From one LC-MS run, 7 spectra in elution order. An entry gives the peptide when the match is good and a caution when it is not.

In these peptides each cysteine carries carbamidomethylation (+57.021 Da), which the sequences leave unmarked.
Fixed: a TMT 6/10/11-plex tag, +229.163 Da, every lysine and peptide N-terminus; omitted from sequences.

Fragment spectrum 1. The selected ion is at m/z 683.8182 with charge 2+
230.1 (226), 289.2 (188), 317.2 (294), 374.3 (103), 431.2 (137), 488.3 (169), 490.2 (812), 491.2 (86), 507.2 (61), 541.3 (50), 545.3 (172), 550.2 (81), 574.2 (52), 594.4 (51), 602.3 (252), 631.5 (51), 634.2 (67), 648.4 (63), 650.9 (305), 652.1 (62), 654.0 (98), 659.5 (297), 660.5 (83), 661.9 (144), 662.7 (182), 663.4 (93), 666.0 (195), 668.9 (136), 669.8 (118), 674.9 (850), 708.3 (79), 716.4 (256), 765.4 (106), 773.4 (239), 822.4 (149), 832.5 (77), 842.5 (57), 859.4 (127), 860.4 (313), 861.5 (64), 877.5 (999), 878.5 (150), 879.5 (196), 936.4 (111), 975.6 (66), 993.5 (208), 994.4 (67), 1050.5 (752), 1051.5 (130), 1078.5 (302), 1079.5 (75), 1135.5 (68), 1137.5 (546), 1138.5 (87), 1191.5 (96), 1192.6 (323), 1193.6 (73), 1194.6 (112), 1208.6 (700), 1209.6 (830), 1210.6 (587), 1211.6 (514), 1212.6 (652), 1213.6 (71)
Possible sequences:
* SGGGGGGGGSW(+31.99)GGR | high
Organism: Mus musculus
Observed mass: 1365.622 Da
Explained peaks:
289.2: y3
317.2: b1
374.3: b2
431.2: b3
488.3: b4
490.2: y4-NH3
491.2: y4-NH3 isotope
507.2: y4
545.3: b5
594.4: y5
602.3: b6
631.5: a7
634.2: y6-NH3
659.5: b7
660.5: b7 isotope
674.9: p-H2O 2+
708.3: y7
716.4: b8
765.4: y8
773.4: b9
822.4: y9
832.5: a10
842.5: b10-H2O
860.4: b10
879.5: y10
936.4: y11
993.5: y12
994.4: y12 isotope
1050.5: y13
1051.5: y13 isotope
1078.5: b11
1079.5: b11 isotope
1135.5: b12
1192.6: b13
1193.6: b13 isotope

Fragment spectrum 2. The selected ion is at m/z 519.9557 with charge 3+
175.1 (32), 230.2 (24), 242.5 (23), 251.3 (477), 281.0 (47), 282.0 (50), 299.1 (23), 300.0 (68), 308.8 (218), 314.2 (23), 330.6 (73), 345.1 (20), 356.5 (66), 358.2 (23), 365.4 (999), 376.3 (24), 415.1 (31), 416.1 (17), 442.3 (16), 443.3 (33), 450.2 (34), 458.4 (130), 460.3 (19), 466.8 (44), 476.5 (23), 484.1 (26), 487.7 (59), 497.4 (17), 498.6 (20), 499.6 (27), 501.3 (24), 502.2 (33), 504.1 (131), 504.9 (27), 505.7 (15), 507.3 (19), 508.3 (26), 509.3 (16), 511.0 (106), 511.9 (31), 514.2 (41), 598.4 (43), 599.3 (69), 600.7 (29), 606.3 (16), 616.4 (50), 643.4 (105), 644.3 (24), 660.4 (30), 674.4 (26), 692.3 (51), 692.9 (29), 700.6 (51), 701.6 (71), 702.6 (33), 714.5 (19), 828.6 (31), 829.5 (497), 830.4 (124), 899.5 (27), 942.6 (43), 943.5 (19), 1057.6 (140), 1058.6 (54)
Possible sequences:
* QGVEADIN(+0.98)GLRR | very high
Organism: Mus musculus
Observed mass: 1556.845 Da
Explained peaks:
175.1: y1
251.3: y4 2+
308.8: y5 2+
358.2: b1
365.4: y6 2+
458.4: y8 2+
501.3: y4
599.3: y5-NH3
616.4: y5
643.4: b4
644.3: b4 isotope
714.5: b5
829.5: b6
830.4: b6 isotope
942.6: b7
943.5: b7 isotope
1057.6: b8
1058.6: b8 isotope

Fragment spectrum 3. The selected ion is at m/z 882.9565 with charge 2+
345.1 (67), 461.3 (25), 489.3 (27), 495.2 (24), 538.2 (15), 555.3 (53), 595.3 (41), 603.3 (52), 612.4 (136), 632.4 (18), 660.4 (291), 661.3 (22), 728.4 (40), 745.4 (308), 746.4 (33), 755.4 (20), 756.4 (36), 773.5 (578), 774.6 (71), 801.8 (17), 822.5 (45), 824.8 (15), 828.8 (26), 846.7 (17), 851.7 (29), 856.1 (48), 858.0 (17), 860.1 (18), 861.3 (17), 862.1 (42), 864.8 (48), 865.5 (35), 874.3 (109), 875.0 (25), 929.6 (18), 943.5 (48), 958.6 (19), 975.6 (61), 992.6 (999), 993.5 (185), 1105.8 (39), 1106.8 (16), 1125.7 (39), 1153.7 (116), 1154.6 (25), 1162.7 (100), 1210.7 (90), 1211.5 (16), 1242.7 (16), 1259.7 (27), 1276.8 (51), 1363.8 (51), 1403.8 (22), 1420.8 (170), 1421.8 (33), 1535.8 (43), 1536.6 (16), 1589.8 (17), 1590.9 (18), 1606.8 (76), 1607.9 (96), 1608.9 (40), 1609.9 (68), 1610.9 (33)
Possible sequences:
* DGSNGIP(+15.99)GPIGP(+15.99)P(+15.99)GPR | low
* DGSNGIP(+15.99)GPIGPP(+15.99)GP(+15.99)R | very low
Observed mass: 1763.898 Da
Explained peaks under the best match:
345.1: b1
461.3: a3
489.3: b3
555.3: y5
595.3: y6-NH3
603.3: b4
612.4: y6
660.4: b5
661.3: b5 isotope
745.4: a6
755.4: b6-H2O
756.4: b6-NH3
773.5: b6
774.6: b6 isotope
822.5: y8
874.3: p-H2O 2+
943.5: b8
975.6: y10-NH3
992.6: y10
993.5: y10 isotope
1105.8: y11
1106.8: y11 isotope
1125.7: a10
1153.7: b10
1154.6: b10 isotope
1162.7: y12
1210.7: b11
1211.5: b11 isotope
1259.7: y13-NH3
1276.8: y13
1363.8: y14
1403.8: y15-NH3
1420.8: y15
1421.8: y15 isotope
1590.9: b15

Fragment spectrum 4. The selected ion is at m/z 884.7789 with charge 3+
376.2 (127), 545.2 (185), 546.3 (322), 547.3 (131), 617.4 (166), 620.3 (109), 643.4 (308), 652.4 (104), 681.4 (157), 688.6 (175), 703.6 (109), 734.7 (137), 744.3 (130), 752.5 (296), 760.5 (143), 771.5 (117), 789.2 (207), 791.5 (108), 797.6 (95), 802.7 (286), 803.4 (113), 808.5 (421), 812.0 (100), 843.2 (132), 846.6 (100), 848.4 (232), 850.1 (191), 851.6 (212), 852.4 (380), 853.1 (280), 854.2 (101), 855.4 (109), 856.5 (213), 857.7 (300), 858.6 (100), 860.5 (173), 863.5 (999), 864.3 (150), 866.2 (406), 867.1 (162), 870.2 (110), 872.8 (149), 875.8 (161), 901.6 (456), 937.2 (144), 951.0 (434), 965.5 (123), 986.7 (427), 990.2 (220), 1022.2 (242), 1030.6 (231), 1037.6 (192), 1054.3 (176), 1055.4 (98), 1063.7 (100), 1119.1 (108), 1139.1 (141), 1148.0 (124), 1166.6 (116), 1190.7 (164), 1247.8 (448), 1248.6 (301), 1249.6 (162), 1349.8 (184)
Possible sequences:
* VTGEADVEFATHEDAVAAM(+15.99)SK | high
Observed mass: 2651.315 Da
Explained peaks:
376.2: y1
643.4: y10-H2O 2+
652.4: y10 2+
681.4: y4
744.3: b12 2+
752.5: y5
808.5: b13 2+
812.0: y13 2+
851.6: y6
866.2: b14 2+
901.6: b7 or b15 2+
951.0: b16 2+
986.7: b17 2+
1022.2: b18 2+
1030.6: b8
1037.6: y8
1139.1: b20 2+
1166.6: y9
1349.8: b11

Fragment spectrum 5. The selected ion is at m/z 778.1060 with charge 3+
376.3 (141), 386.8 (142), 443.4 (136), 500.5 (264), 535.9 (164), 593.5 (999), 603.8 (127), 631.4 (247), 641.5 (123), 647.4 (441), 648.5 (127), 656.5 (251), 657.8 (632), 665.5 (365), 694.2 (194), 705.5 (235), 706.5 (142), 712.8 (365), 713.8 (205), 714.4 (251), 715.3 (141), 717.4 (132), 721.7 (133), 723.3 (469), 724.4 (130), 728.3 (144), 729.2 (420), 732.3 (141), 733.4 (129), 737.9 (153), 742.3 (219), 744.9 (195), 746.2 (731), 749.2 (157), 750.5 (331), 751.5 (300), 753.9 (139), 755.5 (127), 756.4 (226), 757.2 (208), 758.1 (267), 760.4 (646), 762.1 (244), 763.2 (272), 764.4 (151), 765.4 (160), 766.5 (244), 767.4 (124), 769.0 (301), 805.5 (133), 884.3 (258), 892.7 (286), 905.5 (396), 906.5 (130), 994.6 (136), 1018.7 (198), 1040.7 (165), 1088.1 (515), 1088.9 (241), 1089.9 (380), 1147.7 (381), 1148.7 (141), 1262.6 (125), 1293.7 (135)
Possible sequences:
* KGQLNADEISLRPAQSF | very high
Organism: Mus musculus
Observed mass: 2331.296 Da
Explained peaks:
386.8: b3 2+
443.4: b4 2+
500.5: b5 2+
535.9: b6 2+
593.5: b7 2+
657.8: b8 2+
705.5: y6 or b9-H2O 2+
714.4: b9 2+
723.3: b16 3+
755.5: b3-NH3
758.1: b10 2+
892.7: b12 2+
905.5: y8
906.5: y8 isotope
1018.7: y9
1040.7: b15 2+
1147.7: y10
1148.7: y10 isotope
1262.6: y11

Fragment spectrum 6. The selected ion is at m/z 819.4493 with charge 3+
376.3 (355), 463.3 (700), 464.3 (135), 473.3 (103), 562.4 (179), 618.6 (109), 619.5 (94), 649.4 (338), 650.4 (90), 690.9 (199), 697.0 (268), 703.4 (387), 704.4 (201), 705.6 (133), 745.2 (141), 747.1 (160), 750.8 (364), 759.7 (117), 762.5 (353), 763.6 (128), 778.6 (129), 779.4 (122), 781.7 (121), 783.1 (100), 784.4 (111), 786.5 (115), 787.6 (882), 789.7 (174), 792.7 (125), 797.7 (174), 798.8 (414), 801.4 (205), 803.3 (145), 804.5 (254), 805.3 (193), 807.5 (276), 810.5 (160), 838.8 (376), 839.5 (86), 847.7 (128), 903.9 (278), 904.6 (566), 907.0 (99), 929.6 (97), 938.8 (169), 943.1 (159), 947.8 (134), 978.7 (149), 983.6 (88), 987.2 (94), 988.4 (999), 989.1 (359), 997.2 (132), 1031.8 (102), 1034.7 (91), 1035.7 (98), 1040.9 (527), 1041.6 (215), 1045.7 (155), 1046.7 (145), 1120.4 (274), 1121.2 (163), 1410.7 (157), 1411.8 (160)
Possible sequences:
* ASLTTPGSEYSSPSVISVSK at M+1 | high
Organism: Mus musculus
Observed mass: 2455.326 Da (M+1 peak)
Explained peaks:
376.3: y1
463.3: y2
464.3: y2 isotope
562.4: y3
649.4: y4
650.4: y4 isotope
697.0: b12-H2O 2+
703.4: b5
704.4: b5 isotope
762.5: y5
763.6: y5 isotope
838.8: b15-H2O 2+
839.5: b7-H2O
847.7: b15 2+
947.8: b17 2+
988.4: b18-H2O 2+
997.2: b18 2+
1034.7: y18 2+
1040.9: b19 2+
1045.7: y8
1410.7: b12
1411.8: b12 isotope

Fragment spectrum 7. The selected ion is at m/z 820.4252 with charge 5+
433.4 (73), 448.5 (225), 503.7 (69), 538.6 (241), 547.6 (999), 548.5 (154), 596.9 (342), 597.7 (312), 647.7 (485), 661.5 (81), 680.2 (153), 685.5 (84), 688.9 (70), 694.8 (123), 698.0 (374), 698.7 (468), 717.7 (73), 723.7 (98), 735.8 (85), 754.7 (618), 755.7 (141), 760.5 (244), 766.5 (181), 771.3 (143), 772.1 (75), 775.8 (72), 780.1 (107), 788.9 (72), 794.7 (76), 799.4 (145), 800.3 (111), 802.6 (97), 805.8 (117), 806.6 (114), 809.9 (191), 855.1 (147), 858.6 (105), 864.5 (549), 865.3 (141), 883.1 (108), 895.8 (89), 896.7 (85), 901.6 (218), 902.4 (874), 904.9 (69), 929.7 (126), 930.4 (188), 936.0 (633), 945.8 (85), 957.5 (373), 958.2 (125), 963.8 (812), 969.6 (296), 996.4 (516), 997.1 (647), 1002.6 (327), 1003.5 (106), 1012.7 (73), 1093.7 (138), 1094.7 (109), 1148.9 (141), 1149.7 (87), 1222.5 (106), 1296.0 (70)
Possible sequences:
* HDREGLLSM(+15.99)ANAGPNTNGSQFFITTVPTPHLDGK at M+1 | high
* HDREGLLSM(+15.99)ANAGPNTN(+0.98)GSQFFITTVPTPHLDGK | very low
Organism: Mus musculus
Observed mass: 4097.090 Da (M+1 peak)
Explained peaks under the best match:
433.4: y2
448.5: y6 2+
547.6: y8 2+
596.9: y9 2+
661.5: y4
698.0: y11 2+
754.7: y12 2+
799.4: b13 2+
864.5: b22 3+
901.6: y14 2+
904.9: b15 2+
996.4: y7
1012.7: b17 2+
1093.7: y8
1148.9: b20 2+
1222.5: b21 2+ or b32 3+
1296.0: b22 2+

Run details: Taxon: Mus musculus. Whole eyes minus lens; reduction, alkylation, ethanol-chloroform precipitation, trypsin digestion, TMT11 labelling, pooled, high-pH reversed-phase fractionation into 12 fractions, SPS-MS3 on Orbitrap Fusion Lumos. Enzymatic digestion was performed using trypsin. MS2 spectra: CID, acquired on Orbitrap Fusion Lumos. Fragments were measured at unit resolution, so match them within 0.5 m/z.